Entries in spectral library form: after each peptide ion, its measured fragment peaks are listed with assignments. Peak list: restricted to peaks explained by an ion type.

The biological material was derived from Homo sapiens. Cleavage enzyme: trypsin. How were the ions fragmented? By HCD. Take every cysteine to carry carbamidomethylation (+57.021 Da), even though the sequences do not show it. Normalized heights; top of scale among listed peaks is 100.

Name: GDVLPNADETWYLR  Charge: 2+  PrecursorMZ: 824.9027
173.056 3 b2
175.119 5 y1
212.103 10 int PN
244.129 11 a3
272.124 78 b3
283.140 5 int PNA
288.203 1 y2
357.213 8 a4
385.208 7 b4
398.166 2 int PNAD
451.268 6 y3
527.211 1 int PNADE
623.801 3 y10-H2O 2+
624.291 7 y10-NH3 2+
632.802 50 y10 2+
637.344 5 y4
689.343 7 y11 2+
689.846 8 y11 2+ isotope
738.396 9 y5
867.434 14 y6
982.455 12 y7
1053.503 13 y8
1150.525 2 y9-NH3
1167.546 13 y9
1264.596 100 y10
1377.680 2 y11
Estimated probability: 0.99

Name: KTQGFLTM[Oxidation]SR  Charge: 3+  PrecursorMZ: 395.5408
120.081 75 imm(F)
175.119 12 y1
230.114 10 int TQ
230.150 6 b2
245.125 6 y2-NH3
246.616 6 y4-H2O 2+
255.621 6 y4 2+
262.151 25 y2
287.135 13 int TQG
303.158 7 y5-H2O 2+
333.155 13 int QGF
345.188 36 y3-CH4SO
389.539 7 precursor-H2O 3+
398.205 9 b4-NH3
409.187 39 y3
415.230 25 b4
434.205 8 int TQGF
446.236 100 y4-CH4SO
510.234 95 y4
544.290 14 b5-H2O
545.273 10 b5-NH3
559.321 35 y5-CH4SO
562.298 58 b5
605.306 12 y5-H2O
623.316 26 y5
675.381 12 b6
809.395 15 y7-H2O
Estimated probability: 0.99

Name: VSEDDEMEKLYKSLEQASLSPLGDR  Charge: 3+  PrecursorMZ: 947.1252
175.119 37 y1
330.138 8 y3-NH3
332.109 10 int SED
431.181 8 b4
540.281 9 y5-NH3
557.304 51 y5
644.336 71 y6
675.249 9 b6
750.903 13 y14 2+
757.416 42 y7
777.856 9 b13 2+
844.452 100 y8
914.106 10 y24 3+
915.486 82 y9
941.123 10 precursor-H2O 3+
941.460 52 precursor-NH3 3+
962.935 9 b16 2+
998.475 12 b17 2+
1043.554 41 y10
1083.087 9 y19 2+
1147.586 11 y20 2+
1172.580 40 y11
1176.505 24 b10
1285.691 11 y12
1339.561 29 b11
1372.706 21 y13
Estimated probability: 0.99

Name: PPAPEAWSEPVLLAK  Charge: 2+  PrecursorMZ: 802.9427
129.103 27 y1-H2O
130.087 16 y1-NH3
147.114 34 y1
195.114 18 b2
200.140 13 y2-H2O
218.151 65 y2
266.151 46 b3
298.143 13 int APE
310.215 14 int PVL
331.236 43 y3
444.321 28 y4
492.248 17 b5
563.284 17 b6
640.442 37 y6
670.370 29 y12 2+
670.874 29 y12 2+ isotope
749.367 26 b7
856.519 17 y8
947.437 11 b9-H2O
965.441 100 b9
1042.604 15 y9
1113.637 17 y10
1161.564 77 b11
1274.650 49 b12
1339.735 38 y12
1387.728 16 b13
1388.733 17 b13 isotope
Estimated probability: 0.99

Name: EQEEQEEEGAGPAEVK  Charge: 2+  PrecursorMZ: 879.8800
102.055 26 a1
129.066 21 int GA
129.102 20 y1-H2O
147.113 28 y1
226.120 18 int AGP
240.098 100 b2-H2O
241.082 52 b2-NH3
246.181 24 y2
258.108 57 b2
259.092 45 int EE
369.141 75 b3-H2O
387.147 38 b3
420.701 12 y9-NH3 2+
498.183 21 b4-H2O
543.307 41 y5
600.338 79 y6
728.387 74 y8
857.431 59 y9
986.468 50 y10
1115.518 61 y11
1372.626 42 y13
1501.661 15 y14
1502.677 16 y14 isotope
Estimated probability: 0.90